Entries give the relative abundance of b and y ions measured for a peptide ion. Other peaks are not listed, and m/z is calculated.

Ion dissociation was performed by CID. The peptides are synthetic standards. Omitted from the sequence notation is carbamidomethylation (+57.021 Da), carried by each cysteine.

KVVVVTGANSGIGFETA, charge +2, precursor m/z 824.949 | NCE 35
780.43 (100) [b16^2] 1125.66 (54) [b12] 729.90 (41) [b15^2] 525.38 (30) [b5] 1124.52 (27) [y12] 754.48 (24) [b8] 665.38 (20) [b14^2] 781.37 (18) [y8] 1329.75 (18) [b14] 626.42 (17) [b6]
1223.59 (15) [y13] 426.31 (14) [b4] 694.34 (13) [y7] 1322.66 (12) [y14] 895.42 (12) [y9] 683.45 (11) [b7] 1023.47 (10) [y11] 524.24 (10) [y5] 637.32 (10) [y6] 1182.68 (9) [b13]
955.56 (9) [b10] 868.53 (9) [b9] 1012.58 (8) [b11] 1458.80 (7) [b15] 327.24 (6) [b3] 966.45 (5) [y10] 1421.73 (4) [y15] 563.33 (3) [b12^2] 320.15 (3) [y3] 467.21 (3) [y4]
1520.80 (2) [y16] 478.28 (1) [b10^2]

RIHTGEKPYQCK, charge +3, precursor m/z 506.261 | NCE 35
695.32 (100) [y5] 412.21 (71) [y6^2] 694.36 (63) [b6] 348.16 (49) [y5^2] 476.73 (19) [y7^2] 605.82 (19) [b10^2] 407.25 (17) [b3] 565.32 (15) [b5] 555.77 (14) [y9^2] 685.84 (14) [b11^2]
598.27 (8) [y4] 307.14 (8) [y2] 283.16 (6) [b5^2] 822.46 (6) [b7] 823.41 (6) [y6] 435.20 (6) [y3] 270.19 (4) [b2] 952.46 (3) [y7] 1009.48 (3) [y8] 204.13 (2) [b3^2]
680.84 (1) [y11^2]

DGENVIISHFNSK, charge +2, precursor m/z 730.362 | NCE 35
945.52 (100) [y8] 832.43 (83) [y7] 719.35 (58) [y6] 672.85 (55) [y12^2] 515.21 (32) [b5] 632.32 (19) [y5] 579.82 (17) [y10^2] 628.29 (17) [b6] 495.26 (16) [y4] 1044.58 (13) [y9]
416.14 (11) [b4] 1112.54 (6) [b10] 348.19 (6) [y3] 1226.58 (6) [b11] 965.47 (6) [b9] 741.38 (4) [b7] 1158.63 (4) [y10] 828.41 (4) [b8] 644.34 (3) [y11^2] 302.10 (3) [b3]
1313.61 (3) [b12] 522.80 (2) [y9^2] 234.14 (2) [y2] 657.31 (2) [b12^2] 473.26 (2) [y8^2] 613.79 (1) [b11^2] 360.18 (1) [y6^2] 483.24 (1) [b9^2] 1287.67 (1) [y11]

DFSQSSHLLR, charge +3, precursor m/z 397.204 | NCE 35
464.25 (100) [y8^2] 263.10 (24) [b2] 420.74 (10) [y7^2] 356.71 (6) [y6^2] 537.79 (4) [y9^2] 313.19 (2) [y5^2] 350.13 (2) [b3] 175.12 (1) [y1] 269.68 (1) [y4^2] 712.41 (1) [y6]
288.20 (1) [y2] 478.19 (1) [b4] 201.15 (1) [y3^2] 565.23 (1) [b5] 401.29 (1) [y3] 395.16 (1) [b7^2] 508.25 (1) [b9^2] 652.26 (1) [b6] 840.47 (1) [y7] 902.40 (1) [b8]
625.38 (1) [y5]

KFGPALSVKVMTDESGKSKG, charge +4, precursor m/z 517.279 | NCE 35
646.67 (100) [y19^3] 578.64 (99) [y17^3] 726.87 (68) [y14^2] 579.84 (59) [b11^2] 633.82 (52) [y12^2] 687.88 (52) [b13^2] 569.77 (48) [y11^2] 282.16 (43) [y6^2] 346.68 (38) [y7^2] 563.31 (37) [y6]
664.36 (34) [b19^3] 783.41 (32) [y15^2] 476.28 (26) [y5] 683.36 (23) [y13^2] 501.28 (23) [b5] 422.88 (22) [y12^3] 752.40 (21) [b14^2] 800.47 (21) [b8] 454.72 (21) [y9^2] 455.91 (21) [y13^3]
347.16 (19) [y10^3] 614.37 (18) [b6] 692.36 (17) [y7] 818.93 (16) [y16^2] 630.36 (14) [b12^2] 867.46 (14) [y17^2] 592.65 (13) [b17^3] 404.20 (11) [y8^2] 701.40 (11) [b7] 908.43 (9) [y9]
231.46 (9) [y7^3] 291.17 (7) [y3] 895.97 (7) [y18^2] 807.38 (7) [y8] 276.17 (6) [b2] 333.19 (6) [b3] 419.26 (5) [y4] 351.20 (4) [b7^2] 546.29 (4) [y16^3] 386.89 (4) [b11^3]
430.24 (4) [b4] 824.42 (4) [b16^2] 549.95 (3) [b16^3] 464.78 (3) [b9^2] 380.19 (3) [y11^3] 1039.47 (3) [y10] 522.61 (3) [y15^3] 238.65 (3) [y5^2] 343.21 (3) [b10^3] 928.56 (2) [b9]
307.69 (2) [b6^2] 210.13 (2) [y4^2] 269.80 (2) [y8^3] 303.48 (1) [y9^3] 251.14 (1) [b5^2] 310.19 (1) [b9^3] 188.44 (1) [y6^3] 520.24 (1) [y10^2] 204.13 (1) [y2] 1138.54 (1) [y11]
167.10 (1) [b3^2] 931.99 (1) [b18^2] 969.50 (1) [y19^2] 1027.63 (1) [b10] 1266.64 (1) [y12]